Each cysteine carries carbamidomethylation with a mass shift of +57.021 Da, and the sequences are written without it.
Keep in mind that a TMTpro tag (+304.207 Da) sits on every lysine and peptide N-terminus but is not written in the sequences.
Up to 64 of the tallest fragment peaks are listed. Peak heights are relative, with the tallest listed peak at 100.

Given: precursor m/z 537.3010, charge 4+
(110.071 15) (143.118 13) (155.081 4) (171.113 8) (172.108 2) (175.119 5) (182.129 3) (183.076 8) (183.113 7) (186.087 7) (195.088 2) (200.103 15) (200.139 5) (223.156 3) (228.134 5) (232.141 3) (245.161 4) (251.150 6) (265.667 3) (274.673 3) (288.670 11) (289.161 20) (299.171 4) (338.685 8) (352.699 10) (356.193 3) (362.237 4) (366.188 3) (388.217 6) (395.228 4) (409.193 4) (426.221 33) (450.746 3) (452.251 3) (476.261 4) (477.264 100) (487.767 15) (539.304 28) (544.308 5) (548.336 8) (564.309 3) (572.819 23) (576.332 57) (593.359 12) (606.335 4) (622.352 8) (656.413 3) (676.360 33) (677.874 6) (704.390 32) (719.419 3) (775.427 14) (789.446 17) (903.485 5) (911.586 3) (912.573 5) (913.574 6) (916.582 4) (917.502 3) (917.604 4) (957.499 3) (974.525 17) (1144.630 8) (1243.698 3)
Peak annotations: 477.264 (b2), 576.332 (b3), 676.360 (y6), 426.221 (y4), 704.390 (b4), 539.304 (y5), 572.819 (y11(2+)), 289.161 (y3), 974.525 (y9), 789.446 (y7), 110.071 (imm H), 200.103 (int. QA), 487.767 (y9(2+)), 775.427 (b5), 143.118 (int. GL-28), 171.113 (int. GL), 1144.630 (y11), 338.685 (y6(2+)), 622.352 (y12(2+)), 548.336 (a3), 186.087 (int. GQ), 251.150 (int. LH), 677.874 (y13-17(2+)), 544.308 (y10(2+)), 903.485 (b6), 200.139 (int. VQ-28), 175.119 (y1), 228.134 (int. VQ), 409.193 (y4-17), 299.171 (int. VQA), 395.228 (y7(2+)), 362.237 (b1), 232.141 (y2), 223.156 (int. LH-28), 356.193 (int. AQVG), 917.502 (y8), 1243.698 (y12), 957.499 (y9-17), 450.746 (y8-17(2+)), 564.309 (y11-17(2+)), 195.088 (int. HG), 172.108 (int. QA-28)
Call: GDVQAQVGLGQLHLHGGR
Certainty: firm, 99%
Lower-ranked matches: none
Error: +1.0 ppm | Share of listed intensity explained: 84% | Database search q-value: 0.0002 | Protein match: Protein sel-1 homolog 1 (SEL1L, Q9UBV2) | Location: 371-388 | Precursor neutral mass: 2145.175 Da

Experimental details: This sample is of Homo sapiens origin. The study extends TMTpro isobaric tagging to a 35-plex set by adding deuterium-containing reporter variants, normalising non-deuterated and deuterated channels as separate sub-plexes joined by a bridge channel. The approach was applied to compare protein expression between human cell lines and to a cysteine chemoproteomics experiment for compounds binding Pin1 cysteine-113. The sample: material: cells. The protein sample was treated with trypsin for digestion. Fragmentation by HCD.